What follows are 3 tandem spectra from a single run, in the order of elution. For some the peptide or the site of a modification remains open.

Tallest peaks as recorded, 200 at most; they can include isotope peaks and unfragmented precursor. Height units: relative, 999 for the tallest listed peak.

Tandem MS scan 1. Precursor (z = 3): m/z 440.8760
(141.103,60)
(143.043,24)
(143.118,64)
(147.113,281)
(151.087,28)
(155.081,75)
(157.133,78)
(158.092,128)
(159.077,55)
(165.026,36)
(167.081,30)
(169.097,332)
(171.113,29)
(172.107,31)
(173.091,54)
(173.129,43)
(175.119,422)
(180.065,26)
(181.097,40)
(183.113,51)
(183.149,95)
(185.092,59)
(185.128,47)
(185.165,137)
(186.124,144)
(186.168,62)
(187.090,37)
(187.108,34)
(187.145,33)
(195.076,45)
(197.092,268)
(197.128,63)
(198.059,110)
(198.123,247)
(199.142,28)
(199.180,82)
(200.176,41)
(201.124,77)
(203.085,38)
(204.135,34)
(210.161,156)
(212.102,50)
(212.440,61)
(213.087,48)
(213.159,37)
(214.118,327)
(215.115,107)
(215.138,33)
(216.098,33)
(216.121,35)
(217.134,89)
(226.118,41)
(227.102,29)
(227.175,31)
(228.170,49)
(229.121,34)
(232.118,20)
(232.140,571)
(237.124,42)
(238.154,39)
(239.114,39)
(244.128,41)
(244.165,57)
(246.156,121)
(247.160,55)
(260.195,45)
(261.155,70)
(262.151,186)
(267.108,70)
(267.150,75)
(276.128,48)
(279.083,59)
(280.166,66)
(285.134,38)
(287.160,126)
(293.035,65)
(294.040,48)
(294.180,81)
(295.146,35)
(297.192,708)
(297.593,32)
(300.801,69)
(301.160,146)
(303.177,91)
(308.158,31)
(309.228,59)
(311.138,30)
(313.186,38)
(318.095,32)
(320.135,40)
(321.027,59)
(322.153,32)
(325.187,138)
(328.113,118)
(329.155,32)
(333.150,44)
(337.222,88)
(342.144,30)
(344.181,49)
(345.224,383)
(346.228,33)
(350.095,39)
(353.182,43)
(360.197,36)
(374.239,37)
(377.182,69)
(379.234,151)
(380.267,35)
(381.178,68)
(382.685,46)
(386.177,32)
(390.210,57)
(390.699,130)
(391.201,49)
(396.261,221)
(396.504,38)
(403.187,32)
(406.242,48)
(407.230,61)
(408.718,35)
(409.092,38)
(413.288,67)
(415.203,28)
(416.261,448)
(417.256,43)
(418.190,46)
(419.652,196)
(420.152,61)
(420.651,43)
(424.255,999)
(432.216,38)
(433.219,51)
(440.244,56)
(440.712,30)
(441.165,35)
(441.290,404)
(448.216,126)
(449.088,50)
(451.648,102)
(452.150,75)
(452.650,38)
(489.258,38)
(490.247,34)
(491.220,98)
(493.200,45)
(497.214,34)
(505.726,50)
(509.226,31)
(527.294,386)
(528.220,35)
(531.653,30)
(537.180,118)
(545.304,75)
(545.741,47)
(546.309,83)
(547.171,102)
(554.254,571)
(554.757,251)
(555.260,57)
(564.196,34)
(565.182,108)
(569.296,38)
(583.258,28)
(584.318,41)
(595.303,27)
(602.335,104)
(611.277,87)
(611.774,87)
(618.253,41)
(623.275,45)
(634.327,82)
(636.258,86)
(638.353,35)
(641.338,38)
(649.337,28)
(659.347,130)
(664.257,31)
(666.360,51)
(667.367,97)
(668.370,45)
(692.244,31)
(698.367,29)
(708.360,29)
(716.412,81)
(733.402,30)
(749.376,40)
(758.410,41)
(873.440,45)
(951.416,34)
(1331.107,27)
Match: VNPDDVGGEALGR + a sodium ion in place of a proton (+21.982 Da) (site open)
Est. probability: 90%
Peak identities:
- 158.092: y1-NH3
- 175.119: y1
- 186.124: a2
- 197.092: b2-NH3
- 214.118: b2
- 215.115: y2-NH3
- 232.140: y2
- 345.224: y3
- 346.228: y3 M+1
- 350.095: internal PDD(na)
- 416.261: y4
- 448.216: y9(2+)
- 497.214: y10-NH3(2+)
- 505.726: y10(2+)
- 527.294: y5-H2O
- 545.304: y5
- 545.741: y11-NH3(2+)
- 554.254: y11(2+)
- 554.757: y11(2+) M+1
- 555.260: y11(2+) M+2
- 584.318: y6-H2O
- 611.277: y12(2+)
- 611.774: y12(2+) M+1
- 641.338: y7-H2O
- 659.347: y7
- 758.410: y8

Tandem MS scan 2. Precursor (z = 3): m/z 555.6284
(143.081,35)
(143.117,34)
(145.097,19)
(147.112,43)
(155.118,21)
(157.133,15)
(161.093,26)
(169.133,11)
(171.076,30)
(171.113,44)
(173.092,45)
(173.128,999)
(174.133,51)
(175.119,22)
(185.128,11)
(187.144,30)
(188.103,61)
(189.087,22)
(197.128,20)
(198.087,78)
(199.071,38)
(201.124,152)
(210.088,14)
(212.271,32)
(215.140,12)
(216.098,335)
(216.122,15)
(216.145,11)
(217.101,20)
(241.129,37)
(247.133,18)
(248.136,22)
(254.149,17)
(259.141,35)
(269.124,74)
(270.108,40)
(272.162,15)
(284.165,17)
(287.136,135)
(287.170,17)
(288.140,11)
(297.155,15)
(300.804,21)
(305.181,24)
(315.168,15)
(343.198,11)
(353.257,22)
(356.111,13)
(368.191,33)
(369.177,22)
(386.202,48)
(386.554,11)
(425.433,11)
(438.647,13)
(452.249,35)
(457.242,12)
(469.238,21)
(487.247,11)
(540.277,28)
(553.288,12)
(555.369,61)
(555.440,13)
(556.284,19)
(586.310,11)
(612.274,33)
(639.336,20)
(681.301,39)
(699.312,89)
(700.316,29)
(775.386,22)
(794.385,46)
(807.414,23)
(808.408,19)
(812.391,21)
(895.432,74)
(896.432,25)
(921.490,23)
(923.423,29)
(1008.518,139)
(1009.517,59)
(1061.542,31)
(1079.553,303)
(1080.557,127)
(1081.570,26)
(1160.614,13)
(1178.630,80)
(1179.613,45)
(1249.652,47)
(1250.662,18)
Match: TVNTAVALT(-h2o)LSC(cam)FGTK
Est. probability: 85%
Peak identities:
- 143.117: internal AV-CO
- 145.097: internal TA-CO
- 147.112: y1
- 157.133: internal AL-CO
- 169.133: internal LT(-h2o)-CO
- 171.113: internal AV
- 173.092: internal TA
- 173.128: a2
- 174.133: a2 M+1
- 185.128: internal AL
- 188.103: internal NT-CO
- 197.128: internal LT(-h2o)
- 198.087: internal NT-H2O
- 201.124: b2
- 216.098: internal NT
- 217.101: internal NT M+1
- 254.149: internal TAV-H2O
- 269.124: internal NTA-H2O
- 272.162: internal TAV
- 287.136: internal NTA
- 287.170: a3
- 288.140: internal NTA M+1
- 297.155: b3-H2O
- 305.181: y3
- 315.168: b3
- 343.198: internal TAVA
- 386.202: internal VNTA
- 452.249: y4
- 469.238: b5-H2O
- 487.247: b5
- 540.277: y10(2+)
- 586.310: b6
- 612.274: y5
- 639.336: b7-H2O
- 681.301: y6-H2O
- 699.312: y6
- 700.316: y6 M+1
- 794.385: y7-H2O
- 812.391: y7
- 895.432: y8
- 896.432: y8 M+1
- 1008.518: y9
- 1009.517: y9 M+1
- 1061.542: y10-H2O
- 1079.553: y10
- 1080.557: y10 M+1
- 1160.614: y11-H2O
- 1178.630: y11
- 1249.652: y12
- 1250.662: y12 M+1

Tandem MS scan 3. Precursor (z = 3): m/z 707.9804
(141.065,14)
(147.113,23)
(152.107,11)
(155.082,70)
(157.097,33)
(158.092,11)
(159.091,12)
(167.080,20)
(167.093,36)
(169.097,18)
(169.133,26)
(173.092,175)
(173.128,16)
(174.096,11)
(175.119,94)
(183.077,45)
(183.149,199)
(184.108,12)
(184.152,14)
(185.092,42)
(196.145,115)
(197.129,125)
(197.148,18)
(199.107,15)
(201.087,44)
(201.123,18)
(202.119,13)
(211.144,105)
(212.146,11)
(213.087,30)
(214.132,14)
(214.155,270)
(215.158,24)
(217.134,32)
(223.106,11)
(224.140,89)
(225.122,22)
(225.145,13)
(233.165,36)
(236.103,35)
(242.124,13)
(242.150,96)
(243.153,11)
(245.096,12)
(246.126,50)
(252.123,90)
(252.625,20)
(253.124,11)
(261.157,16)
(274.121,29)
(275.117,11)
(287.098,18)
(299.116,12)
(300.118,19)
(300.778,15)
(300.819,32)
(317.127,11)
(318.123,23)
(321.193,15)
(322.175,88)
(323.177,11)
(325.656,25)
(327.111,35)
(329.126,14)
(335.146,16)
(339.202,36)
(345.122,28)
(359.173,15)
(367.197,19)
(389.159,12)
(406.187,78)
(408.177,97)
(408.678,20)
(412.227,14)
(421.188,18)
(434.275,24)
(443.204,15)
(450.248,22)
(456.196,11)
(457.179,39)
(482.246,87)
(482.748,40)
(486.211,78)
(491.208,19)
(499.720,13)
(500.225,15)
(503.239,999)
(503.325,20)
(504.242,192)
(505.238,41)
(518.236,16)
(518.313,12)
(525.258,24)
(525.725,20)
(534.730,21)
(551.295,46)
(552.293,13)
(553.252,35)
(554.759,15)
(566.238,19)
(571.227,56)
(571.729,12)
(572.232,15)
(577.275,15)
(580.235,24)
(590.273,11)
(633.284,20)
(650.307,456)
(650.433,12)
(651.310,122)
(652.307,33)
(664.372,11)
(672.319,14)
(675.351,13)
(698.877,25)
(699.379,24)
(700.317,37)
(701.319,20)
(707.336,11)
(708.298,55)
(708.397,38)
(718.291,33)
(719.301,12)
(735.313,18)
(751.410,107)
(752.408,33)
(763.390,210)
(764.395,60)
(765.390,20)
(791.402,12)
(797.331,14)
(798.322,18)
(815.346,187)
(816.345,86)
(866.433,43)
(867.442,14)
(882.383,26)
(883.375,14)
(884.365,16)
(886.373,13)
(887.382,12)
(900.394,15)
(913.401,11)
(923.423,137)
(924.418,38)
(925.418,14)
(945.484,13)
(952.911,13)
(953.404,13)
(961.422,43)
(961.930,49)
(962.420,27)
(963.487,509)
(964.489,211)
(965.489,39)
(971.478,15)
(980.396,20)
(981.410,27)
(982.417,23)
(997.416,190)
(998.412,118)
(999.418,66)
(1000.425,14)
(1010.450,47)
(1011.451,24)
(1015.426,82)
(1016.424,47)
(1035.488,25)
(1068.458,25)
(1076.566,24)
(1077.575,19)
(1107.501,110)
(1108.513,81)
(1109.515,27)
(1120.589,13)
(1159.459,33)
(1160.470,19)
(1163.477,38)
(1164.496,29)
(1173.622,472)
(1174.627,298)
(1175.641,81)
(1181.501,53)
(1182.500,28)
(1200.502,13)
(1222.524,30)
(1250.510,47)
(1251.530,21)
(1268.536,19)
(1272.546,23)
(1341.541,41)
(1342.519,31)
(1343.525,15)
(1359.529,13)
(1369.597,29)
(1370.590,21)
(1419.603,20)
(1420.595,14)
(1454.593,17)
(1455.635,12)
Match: EAPFNH(cam)FDPSC(cam)LFPAC(cam)R
Est. probability: 70%
Peak identities:
- 157.097: internal PS-CO
- 158.092: y1-NH3
- 167.080: internal PS-H2O
- 169.097: internal AP
- 173.092: a2
- 174.096: a2 M+1
- 175.119: y1
- 183.077: b2-H2O
- 185.092: internal PS
- 201.087: b2
- 213.087: internal DP
- 233.165: internal LF-CO
- 246.126: internal C(cam)L-CO
- 252.123: y4(2+)
- 252.625: y4(2+) M+1
- 253.124: y4(2+) M+2
- 261.157: internal LF
- 274.121: internal C(cam)L
- 300.118: internal DPS
- 318.123: y2-NH3
- 325.656: y5(2+)
- 327.111: internal PSC(cam)-H2O
- 329.126: internal PAC(cam)
- 335.146: y2
- 345.122: internal PSC(cam)
- 359.173: internal PFN
- 389.159: y3-NH3
- 406.187: y3
- 421.188: internal C(cam)LF
- 456.196: internal FNH(cam)
- 457.179: internal H(cam)FD
- 486.211: y4-NH3
- 503.239: y4
- 504.242: y4 M+1
- 553.252: internal PFNH(cam)
- 571.227: internal NH(cam)FD
- 572.232: internal NH(cam)FD M+1
- 633.284: y5-NH3
- 650.307: y5
- 651.310: y5 M+1
- 700.317: internal PFNH(cam)F
- 701.319: internal PFNH(cam)F M+1
- 735.313: b6-H2O
- 763.390: y6
- 764.395: y6 M+1
- 815.346: internal PFNH(cam)FD
- 816.345: internal PFNH(cam)FD M+1
- 882.383: b7-H2O
- 883.375: b7-NH3
- 900.394: b7
- 923.423: y7
- 924.418: y7 M+1
- 925.418: y7 M+2
- 952.911: y15-NH3(2+)
- 961.422: y15(2+)
- 961.930: y15(2+) M+1
- 997.416: b8-H2O
- 998.412: b8-H2O M+1
- 999.418: b8-H2O M+2
- 1000.425: b8-H2O M+3
- 1010.450: y8
- 1011.451: y8 M+1
- 1015.426: b8
- 1016.424: b8 M+1
- 1107.501: y9
- 1108.513: y9 M+1
- 1109.515: y9 M+2
- 1181.501: b10-H2O
- 1182.500: b10-H2O M+1
- 1222.524: y10
- 1341.541: b11-H2O
- 1342.519: b11-NH3
- 1343.525: b11-NH3 M+1
- 1359.529: b11
- 1369.597: y11
- 1370.590: y11 M+1
- 1454.593: b12-H2O

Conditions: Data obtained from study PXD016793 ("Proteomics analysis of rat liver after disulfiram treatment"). Origin (species): Rattus norvegicus. Conditions of this sample: strain: Sprague-Dawley; material: liver; treatment: none (standard diet alone); dose: 0 mg/kg body weight; medium: standard diet; time: 12 weeks. Peptides were produced with trypsin as the protease. How were the spectra acquired? On Q Exactive, using HCD.